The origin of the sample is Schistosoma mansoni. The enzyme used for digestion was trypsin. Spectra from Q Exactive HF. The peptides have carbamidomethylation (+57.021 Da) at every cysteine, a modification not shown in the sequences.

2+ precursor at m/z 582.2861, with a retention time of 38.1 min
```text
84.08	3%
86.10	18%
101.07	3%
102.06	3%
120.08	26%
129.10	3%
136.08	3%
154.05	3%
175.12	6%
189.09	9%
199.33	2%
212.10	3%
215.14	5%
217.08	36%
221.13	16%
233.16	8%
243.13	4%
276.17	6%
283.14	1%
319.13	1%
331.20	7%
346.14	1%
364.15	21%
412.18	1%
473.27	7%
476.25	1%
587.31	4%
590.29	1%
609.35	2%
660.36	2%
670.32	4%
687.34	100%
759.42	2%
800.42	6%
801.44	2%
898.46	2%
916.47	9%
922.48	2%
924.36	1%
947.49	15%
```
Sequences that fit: {"SEFIPNAETR": 0.99}
Mods: none
Elemental formula: C50H78N14O18
Precursor mass error: -3.6 ppm
Explained intensity: 74%
Bonds covered: 7 of 9
Protein: Hepatopoietin-A (A0A3Q0KP79)
Neutral mass: 1162.558 Da
Order not fixed by the main ion series: S1-E2, A7-E8
Peak labels: y_1 at 175.12; y_2 at 276.17; y_4 at 476.25; y_5 at 590.29; y_6 at 687.34; y_7 at 800.42; y_8 at 947.49; b_2 at 217.08; b_3 at 364.15; b_3-H2O at 346.14; b_6-H2O at 670.32; a_2 at 189.09; PN internal at 212.10; PNA internal at 283.14; PNAE internal at 412.18; Imm-L/I at 86.10; Imm-E at 102.06; Imm-F at 120.08